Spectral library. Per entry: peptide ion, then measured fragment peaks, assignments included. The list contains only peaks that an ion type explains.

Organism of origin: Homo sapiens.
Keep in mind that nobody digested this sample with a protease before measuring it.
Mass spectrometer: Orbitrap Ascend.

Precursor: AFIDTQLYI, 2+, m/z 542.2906
120.081, 43% imm. F
132.102, 16% y1
136.076, 100% imm. Y
191.118, 26% a2
217.083, 4% internal DT
219.114, 7% b2
230.114, 6% internal TQ
277.154, 3% y2-H2O
295.165, 32% y2
312.156, 3% internal IDT-H2O
327.132, 4% internal DTQ-H2O
330.167, 3% internal IDT
332.198, 4% b3
343.198, 5% internal TQL
345.141, 3% internal DTQ
376.187, 3% internal FID
447.224, 5% b4
458.225, 14% internal IDTQ
506.259, 4% internal TQLY
658.320, 12% b6-H2O
676.331, 31% b6
771.407, 7% b7-H2O
789.417, 18% b7
How sure: confident